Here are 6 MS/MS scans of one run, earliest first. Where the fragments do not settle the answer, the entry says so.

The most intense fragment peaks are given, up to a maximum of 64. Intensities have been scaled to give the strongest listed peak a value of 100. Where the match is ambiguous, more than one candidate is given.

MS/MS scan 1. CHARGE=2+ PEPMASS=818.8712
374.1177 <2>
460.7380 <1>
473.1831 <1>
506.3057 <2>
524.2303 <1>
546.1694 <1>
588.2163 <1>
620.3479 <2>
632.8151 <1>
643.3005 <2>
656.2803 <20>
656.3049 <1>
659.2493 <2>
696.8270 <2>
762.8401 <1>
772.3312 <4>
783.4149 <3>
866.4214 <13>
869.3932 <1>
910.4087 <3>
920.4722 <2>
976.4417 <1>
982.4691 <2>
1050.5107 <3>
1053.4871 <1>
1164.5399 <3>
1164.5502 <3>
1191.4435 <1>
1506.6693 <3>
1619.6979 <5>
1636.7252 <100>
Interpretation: DEEVDEHYNAIFR
Chance of being right: 90%
Modified residues: none | Chemical formula: C71H101N19O26 | Error: +6.9 ppm | Backbone bonds with an ion: 8 of 12 | Species: Caulobacter vibrioides | Order not shown by the fragments: D1-E2, A10-R13
Fragment ions: 374.1177 (b3+); 460.7380 (y7++); 473.1831 (b4+); 506.3057 (y4+); 588.2163 (b5+); 620.3479 (y5+); 696.8270 (y11++); 783.4149 (y6+); 920.4722 (y7+); 1164.5399 (y9+); 1636.7252 (parent+)

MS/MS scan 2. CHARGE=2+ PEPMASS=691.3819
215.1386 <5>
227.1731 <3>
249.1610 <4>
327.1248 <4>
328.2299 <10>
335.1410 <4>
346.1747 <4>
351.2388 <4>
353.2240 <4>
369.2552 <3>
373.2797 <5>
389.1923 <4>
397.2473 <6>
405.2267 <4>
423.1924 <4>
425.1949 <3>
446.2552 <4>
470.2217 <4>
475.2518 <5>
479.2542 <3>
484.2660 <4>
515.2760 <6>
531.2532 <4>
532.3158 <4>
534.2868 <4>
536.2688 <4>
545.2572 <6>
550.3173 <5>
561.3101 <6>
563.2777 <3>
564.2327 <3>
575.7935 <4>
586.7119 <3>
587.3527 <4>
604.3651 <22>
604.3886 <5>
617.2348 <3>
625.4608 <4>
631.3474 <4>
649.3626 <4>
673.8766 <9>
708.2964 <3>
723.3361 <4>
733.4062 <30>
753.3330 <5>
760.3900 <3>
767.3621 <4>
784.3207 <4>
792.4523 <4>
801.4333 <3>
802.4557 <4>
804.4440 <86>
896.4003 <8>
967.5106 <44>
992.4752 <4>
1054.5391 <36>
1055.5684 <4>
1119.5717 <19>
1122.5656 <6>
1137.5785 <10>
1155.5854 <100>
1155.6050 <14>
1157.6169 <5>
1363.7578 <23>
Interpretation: IITSYAESSGILK
Chance of being right: 99%
Modified residues: none | Chemical formula: C62H104N14O21 | Error: -0.6 ppm | Backbone bonds with an ion: 8 of 12 | Species: Caulobacter vibrioides | Order not shown by the fragments: S8-G10, L12-K13
Fragment ions: 215.1386 (int. IT); 227.1731 (b2+); 373.2797 (y3+); 397.2473 (b4-H2O+); 475.2518 (y9-H2O++); 604.3651 (y6+); 631.3474 (b6-H2O+); 733.4062 (y7+); 760.3900 (b7-H2O+); 804.4440 (y8+); 967.5106 (y9+); 1054.5391 (y10+); 1122.5656 (b11+); 1137.5785 (y11-H2O+); 1155.5854 (y11+)

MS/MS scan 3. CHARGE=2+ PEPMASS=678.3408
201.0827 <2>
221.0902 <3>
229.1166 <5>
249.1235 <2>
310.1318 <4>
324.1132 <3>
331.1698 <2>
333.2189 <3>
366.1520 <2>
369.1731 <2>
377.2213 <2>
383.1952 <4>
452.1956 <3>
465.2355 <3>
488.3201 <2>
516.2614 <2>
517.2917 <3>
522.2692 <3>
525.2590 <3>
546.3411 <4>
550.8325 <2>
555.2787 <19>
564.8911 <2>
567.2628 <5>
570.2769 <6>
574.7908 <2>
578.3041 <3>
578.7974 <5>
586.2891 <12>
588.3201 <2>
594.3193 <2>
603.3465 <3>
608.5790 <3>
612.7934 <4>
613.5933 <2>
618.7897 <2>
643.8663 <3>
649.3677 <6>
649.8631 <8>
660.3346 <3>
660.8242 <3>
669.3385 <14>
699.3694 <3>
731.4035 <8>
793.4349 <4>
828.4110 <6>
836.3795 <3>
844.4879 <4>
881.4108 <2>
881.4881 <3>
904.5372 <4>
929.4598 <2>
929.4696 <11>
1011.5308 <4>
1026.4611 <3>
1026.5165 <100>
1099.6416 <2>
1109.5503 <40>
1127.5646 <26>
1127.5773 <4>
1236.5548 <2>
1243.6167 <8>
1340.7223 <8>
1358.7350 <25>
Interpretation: IDTPTELEYFK
Chance of being right: 99%
Modified residues: none | Chemical formula: C63H94N12O21 | Error: +1.0 ppm | Backbone bonds with an ion: 6 of 10 | Species: Caulobacter vibrioides | Order not shown by the fragments: I1-D2, E8-K11
Fragment ions: 229.1166 (b2+); 465.2355 (y7++); 555.2787 (y9-H2O++); 570.2769 (int. PTELE); 586.2891 (y4+); 612.7934 (y10-H2O++); 669.3385 (parent-H2O++); 699.3694 (y5+); 828.4110 (y6+); 929.4598 (y7+); 1026.5165 (y8+); 1109.5503 (y9-H2O+); 1127.5646 (y9+)

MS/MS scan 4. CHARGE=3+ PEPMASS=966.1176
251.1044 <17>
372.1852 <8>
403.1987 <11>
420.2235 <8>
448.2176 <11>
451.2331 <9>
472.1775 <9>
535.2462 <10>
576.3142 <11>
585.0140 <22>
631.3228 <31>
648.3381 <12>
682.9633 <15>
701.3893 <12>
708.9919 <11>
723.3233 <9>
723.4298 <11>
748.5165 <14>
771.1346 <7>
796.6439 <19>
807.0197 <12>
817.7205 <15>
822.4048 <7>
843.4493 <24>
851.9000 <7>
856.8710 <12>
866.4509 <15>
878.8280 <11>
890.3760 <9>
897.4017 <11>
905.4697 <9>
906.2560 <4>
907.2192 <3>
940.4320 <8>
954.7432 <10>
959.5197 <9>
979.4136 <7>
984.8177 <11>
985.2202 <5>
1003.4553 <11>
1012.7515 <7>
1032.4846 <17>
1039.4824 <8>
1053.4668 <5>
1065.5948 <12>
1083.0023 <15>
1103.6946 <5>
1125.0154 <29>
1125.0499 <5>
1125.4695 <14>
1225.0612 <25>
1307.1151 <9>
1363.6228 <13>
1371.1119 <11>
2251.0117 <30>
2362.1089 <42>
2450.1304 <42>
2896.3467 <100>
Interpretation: GINYSISSAC[+57.0215]ATSAHC[+57.0215]IGAAAEQIQMGK
Chance of being right: 90%
Modified residues: carbamidomethylation on C10 and carbamidomethylation on C16 | Chemical formula: C119H194N36O42S3 | Error: -0.1 ppm | Backbone bonds with an ion: 9 of 27 | Species: Caulobacter vibrioides | Order not shown by the fragments: G1-I2, N3-Y4, A9-C10, A11-I17, G18-A21, E22-Q23, I24-K28
Fragment ions: 420.2235 (a4+); 448.2176 (b4+); 535.2462 (b5+); 576.3142 (y5+); 648.3381 (b6+); 822.4048 (b8+); 897.4017 (b17++); 1032.4846 (b21++); 1053.4668 (b10+); 1125.0154 (y22++); 1225.0612 (y24++); 1363.6228 (y26++); 2362.1089 (y23+); 2896.3467 (parent+)

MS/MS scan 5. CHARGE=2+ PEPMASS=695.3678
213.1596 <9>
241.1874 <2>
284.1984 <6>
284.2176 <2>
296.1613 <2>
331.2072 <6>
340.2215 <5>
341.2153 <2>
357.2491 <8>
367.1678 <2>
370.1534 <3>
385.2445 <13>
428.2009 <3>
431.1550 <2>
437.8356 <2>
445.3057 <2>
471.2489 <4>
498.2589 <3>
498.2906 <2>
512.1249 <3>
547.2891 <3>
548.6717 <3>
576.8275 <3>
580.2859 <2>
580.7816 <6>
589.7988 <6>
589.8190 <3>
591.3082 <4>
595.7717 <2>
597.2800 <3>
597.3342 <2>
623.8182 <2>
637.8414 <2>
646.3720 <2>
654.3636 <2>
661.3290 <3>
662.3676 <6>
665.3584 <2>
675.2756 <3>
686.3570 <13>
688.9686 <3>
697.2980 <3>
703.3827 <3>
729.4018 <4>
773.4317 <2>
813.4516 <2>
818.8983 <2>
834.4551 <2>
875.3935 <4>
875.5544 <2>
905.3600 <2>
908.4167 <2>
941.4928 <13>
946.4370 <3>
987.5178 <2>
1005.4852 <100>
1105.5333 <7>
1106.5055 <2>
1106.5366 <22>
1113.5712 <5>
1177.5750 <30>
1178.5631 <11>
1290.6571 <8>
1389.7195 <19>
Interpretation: VIATPDMM[+15.9949]ALVGR
Chance of being right: 65%
Next best: VIATPDM[+15.9949]MALVGR (35%)
Species: Caulobacter vibrioides
Fragment ions (best match): 213.1596 (b2+); 284.1984 (b3+); 331.2072 (y3+); 341.2153 (int. ALVG); 357.2491 (a4+); 385.2445 (b4+); 580.2859 (y11-H2O++); 580.7816 (y11-NH3++); 597.3342 (b6+); 662.3676 (y6+); 686.3570 (parent-H2O++); 875.3935 (b8+); 908.4167 (y8+); 941.4928 (y9-CH4SO+); 946.4370 (b9+); 1005.4852 (y9+); 1106.5366 (y10+); 1113.5712 (y11-CH4SO+); 1177.5750 (y11+); 1290.6571 (y12+); 1389.7195 (parent+)

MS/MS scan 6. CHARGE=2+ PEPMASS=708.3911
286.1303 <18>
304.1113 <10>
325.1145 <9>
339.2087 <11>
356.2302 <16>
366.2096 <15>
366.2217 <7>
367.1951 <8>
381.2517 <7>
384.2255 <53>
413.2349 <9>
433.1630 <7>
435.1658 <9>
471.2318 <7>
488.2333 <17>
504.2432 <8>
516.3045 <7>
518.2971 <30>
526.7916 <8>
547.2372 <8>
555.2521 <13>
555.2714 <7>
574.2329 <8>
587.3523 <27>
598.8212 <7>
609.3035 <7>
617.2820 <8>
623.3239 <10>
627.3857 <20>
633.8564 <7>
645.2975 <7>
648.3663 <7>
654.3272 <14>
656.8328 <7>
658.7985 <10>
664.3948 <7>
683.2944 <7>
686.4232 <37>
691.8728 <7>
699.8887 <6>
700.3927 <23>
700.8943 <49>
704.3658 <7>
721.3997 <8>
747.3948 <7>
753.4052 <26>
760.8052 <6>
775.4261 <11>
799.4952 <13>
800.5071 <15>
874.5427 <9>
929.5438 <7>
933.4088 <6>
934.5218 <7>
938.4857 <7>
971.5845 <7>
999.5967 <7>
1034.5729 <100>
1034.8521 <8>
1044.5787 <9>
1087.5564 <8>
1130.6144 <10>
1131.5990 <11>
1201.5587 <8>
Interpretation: ALTSDEIVALVER
Chance of being right: 90%
Modified residues: none | Chemical formula: C61H106N16O22 | Error: +0.6 ppm | Backbone bonds with an ion: 6 of 12 | Species: Caulobacter vibrioides | Order not shown by the fragments: A1-T3, S4-D5, L10-R13
Fragment ions: 488.2333 (b5+); 516.3045 (y4+); 587.3523 (y5+); 617.2820 (b6+); 686.4232 (y6+); 699.8887 (parent-NH3++); 799.4952 (y7+); 1130.6144 (y10+)

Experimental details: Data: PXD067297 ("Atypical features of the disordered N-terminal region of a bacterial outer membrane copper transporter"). The sample derives from Caulobacter vibrioides NA1000. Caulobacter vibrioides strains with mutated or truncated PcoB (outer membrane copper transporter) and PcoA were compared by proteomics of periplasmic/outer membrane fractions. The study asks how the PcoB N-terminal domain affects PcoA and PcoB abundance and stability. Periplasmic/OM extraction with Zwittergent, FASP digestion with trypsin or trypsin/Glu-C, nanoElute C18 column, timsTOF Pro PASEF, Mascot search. Recorded for this sample: strain: NA1000; medium: PYE. Enzyme: trypsin. The peptides were measured on timsTOF Pro.